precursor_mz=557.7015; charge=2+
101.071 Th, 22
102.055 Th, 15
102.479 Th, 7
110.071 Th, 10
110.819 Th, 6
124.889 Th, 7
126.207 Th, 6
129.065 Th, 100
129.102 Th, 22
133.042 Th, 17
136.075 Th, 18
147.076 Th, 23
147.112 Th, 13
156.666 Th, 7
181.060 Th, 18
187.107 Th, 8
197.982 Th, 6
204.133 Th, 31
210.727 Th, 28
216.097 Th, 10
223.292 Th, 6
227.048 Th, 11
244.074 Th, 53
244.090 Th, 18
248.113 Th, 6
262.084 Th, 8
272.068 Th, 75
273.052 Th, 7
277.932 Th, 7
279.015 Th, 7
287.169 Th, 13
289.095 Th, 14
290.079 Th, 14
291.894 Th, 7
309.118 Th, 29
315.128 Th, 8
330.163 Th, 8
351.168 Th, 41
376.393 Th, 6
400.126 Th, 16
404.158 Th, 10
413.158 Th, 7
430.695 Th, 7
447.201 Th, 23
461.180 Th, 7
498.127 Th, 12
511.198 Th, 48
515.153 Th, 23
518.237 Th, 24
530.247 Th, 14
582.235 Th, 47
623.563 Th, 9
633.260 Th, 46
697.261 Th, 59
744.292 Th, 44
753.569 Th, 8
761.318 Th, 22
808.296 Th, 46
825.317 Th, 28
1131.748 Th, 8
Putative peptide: EC(+57.02)QDAC(+57.02)M(+15.99)GK
Estimated confidence: 99%
Next best: -
Calculated monoisotopic mass: 1113.3889 Da
Bonds covered: 7 of 8
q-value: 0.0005
Protein: KappaPI-actitoxin-Avd3e-like (LOC116295041, A0A6P8HTQ4)
Precursor neutral mass: 1113.388 Da
Peak identities:
272.068  b2-H2O
697.261  y6
511.198  y4
582.235  y5
633.260  y6-CH4SO
808.296  y7-NH3
351.168  y3
204.133  y2
825.317  y7
518.237  y5-CH4SO
447.201  y4-CH4SO
515.153  b4-H2O
101.071  Q immonium
761.318  y7-CH4SO
129.102  y1-H2O
133.042  C(cam) immonium
400.126  b3-H2O
102.055  a1
290.079  b2
287.169  y3-CH4SO
147.112  y1
404.158  y7-H2O++
187.107  y2-NH3
262.084  a2
315.128  QDA internal

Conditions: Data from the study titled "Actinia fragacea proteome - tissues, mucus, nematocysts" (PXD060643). Source species: Actinia fragacea. The protein sample was treated with trypsin for digestion. Instrument of acquisition: Q Exactive HF.